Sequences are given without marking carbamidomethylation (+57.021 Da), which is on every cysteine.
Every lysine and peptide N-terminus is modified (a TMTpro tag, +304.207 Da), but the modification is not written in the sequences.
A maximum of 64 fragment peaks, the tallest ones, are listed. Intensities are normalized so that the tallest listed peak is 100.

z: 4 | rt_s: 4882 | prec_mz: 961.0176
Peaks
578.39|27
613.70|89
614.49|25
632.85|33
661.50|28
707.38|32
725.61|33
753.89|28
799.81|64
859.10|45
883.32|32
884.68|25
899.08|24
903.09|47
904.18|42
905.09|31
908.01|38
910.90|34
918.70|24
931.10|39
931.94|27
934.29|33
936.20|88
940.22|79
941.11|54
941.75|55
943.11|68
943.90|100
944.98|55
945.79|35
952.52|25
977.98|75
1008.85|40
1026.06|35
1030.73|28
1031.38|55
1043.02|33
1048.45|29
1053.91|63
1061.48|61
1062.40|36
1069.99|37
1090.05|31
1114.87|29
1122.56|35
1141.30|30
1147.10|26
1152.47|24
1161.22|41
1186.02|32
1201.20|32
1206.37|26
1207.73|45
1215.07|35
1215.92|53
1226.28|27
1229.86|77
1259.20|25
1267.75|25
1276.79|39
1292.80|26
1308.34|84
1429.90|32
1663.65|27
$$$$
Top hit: no reliable match

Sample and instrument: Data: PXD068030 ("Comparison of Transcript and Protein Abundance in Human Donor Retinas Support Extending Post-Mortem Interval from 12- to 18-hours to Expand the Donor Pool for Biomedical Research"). Species sampled: Homo sapiens. Recorded for this sample: material: retina (macular punch inferior to fovea); mixed in multiplex: post-mortem interval 12 h and 18 h, 7 donors; fraction: high pH fraction 90% acetonitrile. Enzymatic digestion was performed using trypsin. Fragmentation was carried out by CID, with Orbitrap Eclipse as the instrument. Low-resolution MS/MS; allow 0.5 m/z on fragment masses.